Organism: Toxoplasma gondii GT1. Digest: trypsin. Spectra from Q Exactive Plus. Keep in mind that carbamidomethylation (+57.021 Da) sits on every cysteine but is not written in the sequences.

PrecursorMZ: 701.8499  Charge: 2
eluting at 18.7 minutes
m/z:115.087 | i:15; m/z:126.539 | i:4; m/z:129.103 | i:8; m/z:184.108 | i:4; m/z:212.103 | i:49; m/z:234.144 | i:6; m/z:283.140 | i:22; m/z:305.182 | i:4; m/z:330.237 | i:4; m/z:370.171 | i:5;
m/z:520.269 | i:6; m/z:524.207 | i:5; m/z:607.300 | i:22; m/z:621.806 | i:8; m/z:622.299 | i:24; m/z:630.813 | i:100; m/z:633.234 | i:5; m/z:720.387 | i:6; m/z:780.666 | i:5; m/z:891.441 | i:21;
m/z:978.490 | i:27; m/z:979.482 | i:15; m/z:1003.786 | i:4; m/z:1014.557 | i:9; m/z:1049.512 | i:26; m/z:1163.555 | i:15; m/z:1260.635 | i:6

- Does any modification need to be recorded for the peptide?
  No reportable modification.

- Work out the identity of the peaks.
  115.087 a2, 129.103 y1-H2O, 184.108 PN-CO internal, 212.103 PN internal, 234.144 y2, 283.140 APN internal, 305.182 y3, 370.171 PNAS internal, 520.269 y5, 607.300 y6, 621.806 y13-H2O^2, 622.299 y13-NH3^2, 630.813 y13^2, 720.387 y7, 891.441 y9, 978.490 y10, 1049.512 y11, 1163.555 y12, 1260.635 y13

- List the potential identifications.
  AAPNASGNLSSQASK 99%

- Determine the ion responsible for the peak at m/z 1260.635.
  Peak m/z 1260.635 -> y13: the last 13 residues (PNASGNLSSQASK), charge 1+.

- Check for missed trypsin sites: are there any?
  No site was missed.

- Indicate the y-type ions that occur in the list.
  y2, y3, y5, y6, y7, y9, y10, y11, y12 and y13.

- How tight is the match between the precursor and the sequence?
  The m/z should be 701.8497 in theory, so the error is +0.3 ppm.